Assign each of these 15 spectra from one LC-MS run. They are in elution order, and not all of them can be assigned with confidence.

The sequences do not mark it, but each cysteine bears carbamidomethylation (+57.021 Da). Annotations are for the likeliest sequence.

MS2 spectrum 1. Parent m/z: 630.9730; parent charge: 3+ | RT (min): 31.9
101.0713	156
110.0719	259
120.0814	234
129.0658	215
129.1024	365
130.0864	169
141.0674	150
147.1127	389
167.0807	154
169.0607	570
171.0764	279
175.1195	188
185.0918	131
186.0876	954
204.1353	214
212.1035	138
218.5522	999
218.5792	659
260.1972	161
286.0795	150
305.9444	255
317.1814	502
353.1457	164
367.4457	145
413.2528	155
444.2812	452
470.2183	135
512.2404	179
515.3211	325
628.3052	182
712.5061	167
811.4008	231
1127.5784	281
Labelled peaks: 186.0876 b2 | 169.0607 b2-17 | 317.1814 y3 | 147.1127 y1 | 129.1024 y1-18 | 1127.5784 y12 | 120.0814 imm F | 204.1353 y2 | 130.0864 y1-17 | 101.0713 imm Q
ID: GQAGVM[Oxidation]GFP[Oxidation]GPKGTAGEP[Oxidation]GK (prob. 30%)

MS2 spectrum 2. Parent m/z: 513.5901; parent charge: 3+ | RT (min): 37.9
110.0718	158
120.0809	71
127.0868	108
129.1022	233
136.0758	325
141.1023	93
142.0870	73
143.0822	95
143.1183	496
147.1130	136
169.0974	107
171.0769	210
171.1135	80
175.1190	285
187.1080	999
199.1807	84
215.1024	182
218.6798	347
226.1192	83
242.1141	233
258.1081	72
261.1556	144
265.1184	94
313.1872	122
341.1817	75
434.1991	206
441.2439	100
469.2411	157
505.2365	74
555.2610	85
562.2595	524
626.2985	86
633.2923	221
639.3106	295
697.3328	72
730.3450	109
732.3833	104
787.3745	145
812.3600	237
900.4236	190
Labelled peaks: 562.2595 y6 | 143.1183 a2 | 175.1190 y1 | 242.1141 int P[Oxidation]GA | 633.2923 y7 | 434.1991 y4 | 900.4236 y10 | 469.2411 int P[Oxidation]GAVGA | 787.3745 y9 | 313.1872 a4 | 730.3450 y8 | 555.2610 y13-18^2 | 226.1192 int GPA | 171.1135 b2 | 341.1817 b4 | 505.2365 y5
ID: GIP[Oxidation]GAVGAP[Oxidation]GPAGASGDR (prob. 65%)

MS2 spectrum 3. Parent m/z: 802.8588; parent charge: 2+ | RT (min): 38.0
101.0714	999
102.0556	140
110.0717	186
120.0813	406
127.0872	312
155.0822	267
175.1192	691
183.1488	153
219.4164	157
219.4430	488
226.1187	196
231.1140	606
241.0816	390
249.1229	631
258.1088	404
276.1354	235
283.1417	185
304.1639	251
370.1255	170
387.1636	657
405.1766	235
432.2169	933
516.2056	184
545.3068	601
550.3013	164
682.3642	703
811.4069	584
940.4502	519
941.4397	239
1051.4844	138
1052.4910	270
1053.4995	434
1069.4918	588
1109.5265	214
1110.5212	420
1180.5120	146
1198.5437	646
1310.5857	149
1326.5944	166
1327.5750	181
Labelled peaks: 101.0714 imm Q | 432.2169 y3 | 682.3642 y5 | 175.1192 y1 | 387.1636 b3-18 | 1198.5437 y9 | 249.1229 a2 | 545.3068 y4 | 1069.4918 y8 | 811.4069 y6 | 940.4502 y7 | 1053.4995 y8-18 M+2 | 120.0813 imm F | 258.1088 int QE | 1052.4910 y8-18 M+1 | 304.1639 y2 | 405.1766 b3 | 276.1354 int FQ | 110.0717 imm H | 516.2056 b4-18 | 1326.5944 y10 | 102.0556 a1 | 1051.4844 y8-18
ID: EFQEEEEHLQER at M+2 (prob. 99%)
Intensity explained: 71%

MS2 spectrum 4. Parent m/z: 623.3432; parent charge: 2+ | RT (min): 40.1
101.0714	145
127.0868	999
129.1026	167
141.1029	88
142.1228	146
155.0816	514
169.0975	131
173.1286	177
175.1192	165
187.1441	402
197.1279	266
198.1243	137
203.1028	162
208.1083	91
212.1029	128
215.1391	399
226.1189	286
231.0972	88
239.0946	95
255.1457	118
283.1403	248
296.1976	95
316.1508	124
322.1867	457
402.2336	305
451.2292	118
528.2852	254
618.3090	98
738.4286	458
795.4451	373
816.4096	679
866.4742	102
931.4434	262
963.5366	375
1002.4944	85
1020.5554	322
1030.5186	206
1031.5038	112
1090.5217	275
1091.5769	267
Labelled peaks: 127.0868 a2 | 155.0816 b2 | 738.4286 y8 | 963.5366 y11 | 795.4451 y9 | 1020.5554 y12 | 226.1189 b3 | 528.2852 y6 | 283.1403 b4 | 175.1192 y1 | 198.1243 a3 | 169.0975 int PA | 451.2292 b6 | 255.1457 a4 | 866.4742 y10 | 208.1083 b3-18 | 141.1029 int PA-28
ID: GPAGPAGPIGPAGAR (prob. 90%)
Intensity explained: 48%

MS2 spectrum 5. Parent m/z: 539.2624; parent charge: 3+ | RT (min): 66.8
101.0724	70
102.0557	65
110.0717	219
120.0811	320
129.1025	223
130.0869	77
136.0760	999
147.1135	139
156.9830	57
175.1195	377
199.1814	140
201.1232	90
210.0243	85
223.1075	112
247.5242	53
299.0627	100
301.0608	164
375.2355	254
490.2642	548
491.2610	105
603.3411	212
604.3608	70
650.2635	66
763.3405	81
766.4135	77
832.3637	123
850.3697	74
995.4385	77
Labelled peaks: 136.0760 imm Y | 490.2642 y4 | 175.1195 y1 | 375.2355 y3 | 110.0717 imm H | 603.3411 y5 | 832.3637 b7-18 | 201.1232 int LS | 763.3405 b6 | 766.4135 y6 | 995.4385 b8-18 | 850.3697 b7 | 650.2635 b5 | 102.0557 imm E
ID: YYHGELSYLN[Deamidated]VTR (prob. 99%)
Intensity explained: 66%

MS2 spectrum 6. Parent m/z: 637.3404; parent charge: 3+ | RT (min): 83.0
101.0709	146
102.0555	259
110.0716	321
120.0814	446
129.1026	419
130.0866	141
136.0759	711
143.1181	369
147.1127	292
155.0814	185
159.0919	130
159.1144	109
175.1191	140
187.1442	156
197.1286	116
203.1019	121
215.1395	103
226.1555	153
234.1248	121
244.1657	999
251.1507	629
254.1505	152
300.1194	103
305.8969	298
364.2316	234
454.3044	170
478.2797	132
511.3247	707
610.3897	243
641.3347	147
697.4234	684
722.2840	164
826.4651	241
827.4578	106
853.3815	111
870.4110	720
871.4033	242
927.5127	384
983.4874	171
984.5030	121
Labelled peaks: 244.1657 y2 | 870.4110 b7 | 136.0759 imm Y | 511.3247 y5 | 697.4234 y7 | 251.1507 b2 | 129.1026 y1-18 | 927.5127 y9 | 110.0716 imm H | 147.1127 y1 | 102.0555 imm E | 610.3897 y6 | 826.4651 y8 | 364.2316 b3 | 155.0814 int GP | 983.4874 b8 | 454.3044 y4 | 187.1442 int LT-28 | 226.1555 y2-18 | 254.1505 int VGP | 641.3347 b5 | 130.0866 y1-17 | 478.2797 b4 | 197.1286 int LT-18 | 853.3815 b7-17 | 215.1395 int LT
ID: LHINYNN[Deamidated]LTESVGPLPK (prob. 60%) or LHINYN[Deamidated]NLTESVGPLPK (prob. 30%)

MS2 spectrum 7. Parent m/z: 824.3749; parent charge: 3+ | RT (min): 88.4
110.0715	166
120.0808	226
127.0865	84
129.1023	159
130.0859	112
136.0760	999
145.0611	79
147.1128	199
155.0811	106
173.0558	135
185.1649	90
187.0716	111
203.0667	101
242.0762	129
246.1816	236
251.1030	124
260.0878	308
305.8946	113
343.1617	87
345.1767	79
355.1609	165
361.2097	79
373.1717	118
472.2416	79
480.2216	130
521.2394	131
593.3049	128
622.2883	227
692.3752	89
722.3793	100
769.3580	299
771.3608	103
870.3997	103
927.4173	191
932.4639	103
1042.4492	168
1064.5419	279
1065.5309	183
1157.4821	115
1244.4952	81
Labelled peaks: 136.0760 imm Y | 260.0878 b3 | 769.3580 y6 | 1064.5419 b10 | 246.1816 y2 | 622.2883 y5 | 120.0808 imm F | 147.1128 y1 | 927.4173 y8 | 1042.4492 y9 | 110.0715 imm H | 355.1609 b4-18 | 129.1023 y1-18 | 173.0558 b2 | 521.2394 y4 | 480.2216 int HNLD | 242.0762 b3-18 | 251.1030 int YS | 373.1717 b4 | 1157.4821 y10 | 130.0859 y1-17 | 870.3997 y7 | 203.0667 int SD | 722.3793 b7 | 343.1617 int NLD | 1244.4952 y11 | 361.2097 y3 | 345.1767 a4 | 145.0611 a2 | 472.2416 b5
ID: DGSIVIHNLDYSDN[Deamidated]GTFTCDVK (prob. 99%)
Intensity explained: 83%

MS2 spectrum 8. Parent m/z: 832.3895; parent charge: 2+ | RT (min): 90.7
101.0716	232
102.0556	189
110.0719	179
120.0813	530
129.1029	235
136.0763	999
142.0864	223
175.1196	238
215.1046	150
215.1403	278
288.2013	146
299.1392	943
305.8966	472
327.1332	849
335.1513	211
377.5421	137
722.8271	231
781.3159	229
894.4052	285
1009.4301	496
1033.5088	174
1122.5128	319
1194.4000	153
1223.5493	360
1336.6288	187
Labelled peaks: 136.0763 imm Y | 299.1392 a2 | 327.1332 b2 | 1009.4301 y8 | 1223.5493 y10 | 1122.5128 y9 | 894.4052 y7 | 215.1403 int LT | 175.1196 y1 | 781.3159 y6 | 335.1513 y2 | 102.0556 imm E | 1336.6288 y11
ID: YYLTLDIESTECR at M+1 (prob. 99%)
Intensity explained: 66%

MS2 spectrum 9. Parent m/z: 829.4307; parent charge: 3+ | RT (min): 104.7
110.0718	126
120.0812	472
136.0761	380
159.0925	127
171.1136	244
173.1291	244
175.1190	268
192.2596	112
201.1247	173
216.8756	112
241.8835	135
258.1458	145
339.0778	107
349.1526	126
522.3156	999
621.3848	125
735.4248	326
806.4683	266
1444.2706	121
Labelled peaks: 522.3156 y4 | 120.0812 imm F | 735.4248 y6 | 175.1190 y1 | 806.4683 y7 | 171.1136 b2 | 173.1291 int LS-28 | 201.1247 int LS | 258.1458 int GLS | 349.1526 int SFN | 110.0718 imm H | 621.3848 y5
ID: LGLSFNSITVM[Oxidation]EN[Deamidated]GSLANVPHLR (prob. 65%) or LGLSFN[Deamidated]SITVM[Oxidation]ENGSLANVPHLR (prob. 20%)

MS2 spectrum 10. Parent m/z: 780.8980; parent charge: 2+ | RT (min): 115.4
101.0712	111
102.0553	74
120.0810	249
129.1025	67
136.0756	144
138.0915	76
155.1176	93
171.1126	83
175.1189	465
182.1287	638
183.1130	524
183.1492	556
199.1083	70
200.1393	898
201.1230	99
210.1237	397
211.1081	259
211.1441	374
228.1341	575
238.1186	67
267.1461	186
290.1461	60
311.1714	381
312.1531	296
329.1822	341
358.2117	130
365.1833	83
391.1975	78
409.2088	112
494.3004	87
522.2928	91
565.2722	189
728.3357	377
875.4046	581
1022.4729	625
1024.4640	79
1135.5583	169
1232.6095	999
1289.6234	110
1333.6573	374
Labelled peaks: 1232.6095 y9 | 200.1393 a2 | 1022.4729 y7 | 875.4046 y6 | 228.1341 b2 | 183.1492 int PL-28 | 183.1130 int VT-18 | 175.1189 y1 | 210.1237 b2-18 | 311.1714 b3-18 | 728.3357 y5 | 211.1441 int PL | 1333.6573 y10 | 329.1822 b3 | 312.1531 b3-17 | 211.1081 b2-17 | 120.0810 imm F | 565.2722 y4 | 1135.5583 y8 | 136.0756 imm Y | 358.2117 int PLF | 409.2088 b4-17 | 101.0712 a1 | 201.1230 int VT | 522.2928 b5-17 | 171.1126 int TP-28 | 199.1083 int TP | 290.1461 y2
ID: QVTPLFFYFQN[Deamidated]R (prob. 98%)
Intensity explained: 85%

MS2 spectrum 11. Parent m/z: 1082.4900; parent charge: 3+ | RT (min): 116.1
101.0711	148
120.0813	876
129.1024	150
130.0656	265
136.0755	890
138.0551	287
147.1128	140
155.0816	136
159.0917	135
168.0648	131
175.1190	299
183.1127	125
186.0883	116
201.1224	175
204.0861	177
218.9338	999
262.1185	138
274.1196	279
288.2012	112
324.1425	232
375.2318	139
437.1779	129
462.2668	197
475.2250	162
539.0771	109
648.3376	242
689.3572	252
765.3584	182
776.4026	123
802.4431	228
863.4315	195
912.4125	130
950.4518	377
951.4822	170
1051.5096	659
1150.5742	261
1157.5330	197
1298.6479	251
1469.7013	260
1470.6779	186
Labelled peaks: 136.0755 imm Y | 120.0813 imm F | 1051.5096 y9 | 950.4518 y8 | 175.1190 y1 | 1150.5742 y10 | 648.3376 y5 | 462.2668 y4 | 863.4315 y7 | 201.1224 int VT | 101.0711 imm Q | 375.2318 y3 | 262.1185 int FN | 159.0917 imm W | 183.1127 int VT-18 | 776.4026 y6 | 288.2012 y2
ID: WGLEDIMFMGDFNAGCSYVTSSQWSSIR at M+1 (prob. 80%) or WGLEDIMFMGDFN[Deamidated]AGCSYVTSSQWSSIR (prob. 5%)
The 1 Da shift has two readings: isotope or deamidation.

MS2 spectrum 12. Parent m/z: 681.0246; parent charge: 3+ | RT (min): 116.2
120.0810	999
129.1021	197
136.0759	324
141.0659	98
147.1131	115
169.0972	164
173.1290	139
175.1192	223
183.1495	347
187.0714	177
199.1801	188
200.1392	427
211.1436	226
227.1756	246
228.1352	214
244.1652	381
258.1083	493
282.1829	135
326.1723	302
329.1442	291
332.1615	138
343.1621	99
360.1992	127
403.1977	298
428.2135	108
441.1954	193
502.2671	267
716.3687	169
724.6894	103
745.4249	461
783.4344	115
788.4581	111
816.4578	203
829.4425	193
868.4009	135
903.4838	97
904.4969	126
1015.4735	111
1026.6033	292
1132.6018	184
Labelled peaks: 120.0810 imm F | 258.1083 b3 | 745.4249 y7 | 244.1652 y2 | 183.1495 int PI-28 | 136.0759 imm Y | 326.1723 int DPI | 403.1977 int APAY | 1026.6033 y10 | 329.1442 b4 | 502.2671 int PAYAV | 211.1436 int PI | 816.4578 y8 | 129.1021 y1-18 | 441.1954 int DPID | 187.0714 b2 | 169.0972 int AP | 332.1615 int PAY | 282.1829 int PLA | 868.4009 b9 | 147.1131 y1 | 1015.4735 b10 | 428.2135 b5
ID: ADAAVDPIDFPLAPAYAVPK (prob. 99%)
Intensity explained: 69%

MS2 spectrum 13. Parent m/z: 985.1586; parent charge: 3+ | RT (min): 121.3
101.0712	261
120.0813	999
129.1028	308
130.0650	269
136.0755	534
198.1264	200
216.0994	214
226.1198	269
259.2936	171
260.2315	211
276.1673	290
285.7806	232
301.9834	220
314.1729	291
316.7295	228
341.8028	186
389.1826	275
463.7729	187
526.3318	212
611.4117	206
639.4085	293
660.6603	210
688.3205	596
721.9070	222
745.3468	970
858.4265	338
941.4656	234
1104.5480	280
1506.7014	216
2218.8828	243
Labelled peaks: 120.0813 imm F | 745.3468 y7 | 688.3205 y6 | 136.0755 imm Y | 858.4265 y8 | 639.4085 b6 | 314.1729 int LAE | 276.1673 y2 | 1104.5480 y10 | 389.1826 int PQY | 226.1198 int PQ | 101.0712 imm Q | 941.4656 y9-64 | 216.0994 int QS | 526.3318 b5 | 611.4117 a6
ID: VLAELLPQYLDQSCFAVM[Oxidation]LGGPEETR at M+1 (prob. 90%)
Intensity explained: 67%

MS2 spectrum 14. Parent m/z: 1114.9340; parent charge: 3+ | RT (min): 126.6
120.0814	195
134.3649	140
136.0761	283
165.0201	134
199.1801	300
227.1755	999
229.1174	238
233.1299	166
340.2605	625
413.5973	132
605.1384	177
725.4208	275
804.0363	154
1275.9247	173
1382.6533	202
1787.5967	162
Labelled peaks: 227.1755 b2 | 340.2605 b3 | 199.1801 a2 | 136.0761 imm Y | 229.1174 int VE | 1382.6533 y12
ID: ILLLPYVSSELNMIIM[Oxidation]LPDEHVELSTVEK at M+1 (prob. 25%) or ILLLPYVSSELNM[Oxidation]IIMLPDEHVELSTVEK at M+1 (prob. 15%) or ILLLPYVSSELNMIIMLP[Oxidation]DEHVELSTVEK at M+1 (prob. 5%) or ILLLP[Oxidation]YVSSELNMIIMLPDEHVELSTVEK at M+1 (prob. 5%)
Same sequence; the site is what is uncertain.

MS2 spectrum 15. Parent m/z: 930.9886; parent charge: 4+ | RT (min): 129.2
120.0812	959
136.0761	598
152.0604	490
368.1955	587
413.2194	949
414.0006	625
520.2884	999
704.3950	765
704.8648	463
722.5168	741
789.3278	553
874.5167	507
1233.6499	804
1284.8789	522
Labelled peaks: 520.2884 y4 | 120.0812 imm F | 413.2194 b5 | 1233.6499 y11 | 704.3950 y6 | 874.5167 y8
ID: QGGAVPIGIGIGNADISEM[Oxidation]QTISFIPDFAVAIPTFR at M+2 (prob. 40%) or QGGAVP[Oxidation]IGIGIGNADISEMQTISFIPDFAVAIPTFR at M+2 (prob. 20%)
Same sequence; the site is what is uncertain.

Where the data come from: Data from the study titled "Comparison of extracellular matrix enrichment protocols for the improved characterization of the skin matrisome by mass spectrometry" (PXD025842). Organism of origin: Mus musculus. Sample conditions: material: back skin; extract: enzymatic decellularization (phospholipase A2). The protein sample was treated with trypsin for digestion. The instrument in this experiment was Q Exactive HF.